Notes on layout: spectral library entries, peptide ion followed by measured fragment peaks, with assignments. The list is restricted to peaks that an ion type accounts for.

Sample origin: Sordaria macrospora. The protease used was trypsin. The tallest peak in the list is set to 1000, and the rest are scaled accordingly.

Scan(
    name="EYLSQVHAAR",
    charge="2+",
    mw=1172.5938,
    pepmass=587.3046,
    data={84.045: (30, "Imm-E-H2O"), 86.097: (402, "Imm-L/I"), 101.071: (43, "Imm-Q"), 102.055: (34, "a1"), 110.072: (68, "Imm-H"), 136.076: (114, "Imm-Y"), 173.129: (12, "internal LS-CO"), 175.118: (116, "y1"), 183.112: (26, "internal LS-H2O"), 201.123: (29, "internal LS"), 209.102: (12, "internal HA"), 216.096: (63, "internal SQ"), 246.156: (89, "y2"), 265.118: (659, "a2"), 275.102: (107, "b2-H2O"), 277.159: (19, "y5++"), 293.112: (383, "b2"), 311.170: (12, "internal LSQ-H2O"), 317.193: (232, "y3"), 329.181: (15, "internal LSQ"), 332.679: (41, "y6-NH3++"), 341.190: (20, "y6++"), 384.708: (144, "y7++"), 388.186: (118, "b3-H2O"), 406.197: (32, "b3"), 437.224: (19, "y4-NH3"), 441.250: (132, "y8++"), 454.251: (459, "y4"), 475.216: (62, "b4-H2O"), 492.245: (12, "internal YLSQ"), 522.782: (20, "y9++"), 553.320: (350, "y5"), 578.299: (120, "parent-H2O++"), 603.280: (20, "b5-H2O"), 664.346: (40, "y6-NH3"), 681.378: (291, "y6"), 750.391: (18, "y7-H2O"), 751.393: (79, "y7-NH3"), 768.413: (1000, "y7"), 839.397: (12, "b7-H2O"), 881.495: (455, "y8")}
)
Estimated probability: 0.99

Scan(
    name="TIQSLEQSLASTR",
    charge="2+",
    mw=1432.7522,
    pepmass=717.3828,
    data={175.119: (184, "y1"), 187.144: (846, "a2"), 197.129: (78, "b2-H2O"), 198.088: (118, "internal QS-H2O"), 201.124: (58, "internal SL"), 215.139: (258, "b2"), 216.098: (140, "internal QS"), 276.168: (66, "y2"), 325.188: (83, "b3-H2O"), 343.199: (107, "b3"), 363.198: (175, "y3"), 412.217: (102, "b4-H2O"), 434.237: (236, "y4"), 547.318: (132, "y5"), 601.313: (183, "y11-H2O++"), 745.383: (101, "y7-NH3"), 891.450: (844, "y8"), 1004.540: (322, "y9"), 1091.572: (1000, "y10"), 1201.620: (101, "y11-H2O"), 1202.594: (166, "y11-NH3"), 1219.630: (490, "y11")}
)
Estimated probability: 0.99

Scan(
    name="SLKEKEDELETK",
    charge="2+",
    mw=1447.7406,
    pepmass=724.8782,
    data={101.108: (13, "Imm-K"), 102.056: (14, "Imm-E"), 129.102: (1000, "y1-H2O"), 130.086: (90, "y1-NH3"), 147.113: (179, "y1"), 173.128: (346, "a2"), 201.124: (59, "b2"), 230.151: (104, "y2-H2O"), 240.135: (96, "internal KE-H2O"), 242.186: (41, "internal LK"), 243.135: (14, "internal EL"), 245.078: (18, "internal ED"), 248.161: (574, "y2"), 258.146: (23, "internal KE"), 329.218: (64, "b3"), 359.193: (94, "y3-H2O"), 377.203: (72, "y3"), 386.240: (21, "internal KEK"), 430.266: (13, "a4"), 440.253: (74, "b4-H2O"), 458.263: (266, "b4"), 490.288: (140, "y4"), 586.356: (50, "b5"), 601.312: (34, "b10++"), 616.314: (16, "y10-NH3++"), 619.334: (146, "y5"), 624.820: (300, "y10++"), 681.369: (16, "y11++"), 697.388: (26, "b6-H2O"), 715.405: (45, "b6"), 715.870: (79, "parent-H2O++"), 716.360: (30, "parent-NH3++"), 734.358: (127, "y6"), 830.432: (110, "b7"), 845.389: (54, "y7-H2O"), 863.401: (308, "y7"), 959.464: (96, "b8"), 973.483: (68, "y8-H2O"), 991.498: (485, "y8"), 1072.544: (100, "b9"), 1102.528: (240, "y9-H2O"), 1120.539: (563, "y9"), 1183.580: (106, "b10-H2O"), 1201.607: (329, "b10"), 1248.627: (251, "y10"), 1302.631: (107, "b11")}
)
Estimated probability: 0.99